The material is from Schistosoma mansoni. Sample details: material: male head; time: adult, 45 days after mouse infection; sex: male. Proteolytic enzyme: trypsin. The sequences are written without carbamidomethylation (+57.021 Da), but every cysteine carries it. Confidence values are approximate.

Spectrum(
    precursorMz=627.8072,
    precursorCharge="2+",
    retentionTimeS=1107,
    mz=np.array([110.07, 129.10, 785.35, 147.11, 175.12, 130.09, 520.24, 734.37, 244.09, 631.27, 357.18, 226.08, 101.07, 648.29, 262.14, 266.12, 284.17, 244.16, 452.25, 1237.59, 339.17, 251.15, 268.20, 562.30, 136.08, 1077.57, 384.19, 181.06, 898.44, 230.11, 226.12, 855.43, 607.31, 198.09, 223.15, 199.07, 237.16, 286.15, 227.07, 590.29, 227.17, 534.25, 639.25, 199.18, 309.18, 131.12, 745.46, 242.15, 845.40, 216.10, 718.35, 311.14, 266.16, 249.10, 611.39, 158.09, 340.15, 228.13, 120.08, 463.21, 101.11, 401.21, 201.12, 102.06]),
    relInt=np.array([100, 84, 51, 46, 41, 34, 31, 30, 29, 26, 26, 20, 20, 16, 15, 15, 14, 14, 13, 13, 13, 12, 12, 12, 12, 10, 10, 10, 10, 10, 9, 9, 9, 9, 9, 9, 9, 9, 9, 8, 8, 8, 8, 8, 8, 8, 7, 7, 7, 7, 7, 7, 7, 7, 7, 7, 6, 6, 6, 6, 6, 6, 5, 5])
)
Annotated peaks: 147.11 (y1 +K), 262.14 (y2 +D), 463.21 (y4 +SN), 520.24 (y5 +G), 648.29 (y6 +Q), 785.35 (y7 +H), 898.44 (y8 +L), 244.09 (b2 +QD), 357.18 (b3 +L), 607.31 (b5 +LH), 129.10 (y1-H2O), 130.09 (y1-NH3), 631.27 (y6-NH3), 226.08 (b2-H2O), 227.07 (b2-NH3), 339.17 (b3-H2O), 340.15 (b3-NH3), 452.25 (b4-H2O), 590.29 (b5-NH3), 718.35 (b6-NH3), 101.07 (a1), 216.10 (a2), 199.18 (int. LL-CO), 227.17 (int. LL), 251.15 (int. LH), 266.12 (int. HQ), 101.11 (imm K), 110.07 (imm H)
Ranking:
1) QDLLHQGSNDK (prob. 0.99)
Theoretical neutral mass: 1253.6000 Da | Error: -0.1 ppm | Measured neutral mass: 1253.600 Da | Residues whose order the peaks leave open: Q1-D2, S8-N9